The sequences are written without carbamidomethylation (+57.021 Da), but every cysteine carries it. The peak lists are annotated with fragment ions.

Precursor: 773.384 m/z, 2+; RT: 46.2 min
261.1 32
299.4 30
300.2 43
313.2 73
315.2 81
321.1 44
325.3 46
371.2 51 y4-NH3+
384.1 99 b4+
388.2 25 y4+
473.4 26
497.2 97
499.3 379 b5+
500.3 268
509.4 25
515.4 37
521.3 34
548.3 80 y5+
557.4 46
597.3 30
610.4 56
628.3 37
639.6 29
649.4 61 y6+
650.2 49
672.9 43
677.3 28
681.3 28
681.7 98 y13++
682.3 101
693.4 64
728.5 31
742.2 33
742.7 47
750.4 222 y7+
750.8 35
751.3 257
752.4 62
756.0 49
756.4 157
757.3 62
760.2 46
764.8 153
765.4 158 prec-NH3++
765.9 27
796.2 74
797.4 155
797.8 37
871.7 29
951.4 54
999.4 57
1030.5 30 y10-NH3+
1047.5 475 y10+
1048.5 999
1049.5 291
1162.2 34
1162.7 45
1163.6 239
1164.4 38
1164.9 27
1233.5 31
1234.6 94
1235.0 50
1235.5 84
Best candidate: LAQADPTVTTCGGVR (0.99)
Formula: C63H108N20O23S
Theoretical neutral mass: 1544.7617 Da
Intensity explained: 27%
Cleavages seen: 7 of 14
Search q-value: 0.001
Protein match: Uncharacterized protein (AB1Y20_022952, A0AB34JFN5)
Protein's organism: Prymnesium parvum
Residues the ladder does not order: L1-A2, Q3-A4, P6-V8, G12-R15

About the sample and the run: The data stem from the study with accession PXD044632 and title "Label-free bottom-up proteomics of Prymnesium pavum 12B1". The sample is from Prymnesium parvum. The proteins underwent trypsin digestion. These are CID spectra acquired on Orbitrap Fusion. MS2 resolution: low (0.5 m/z tolerance).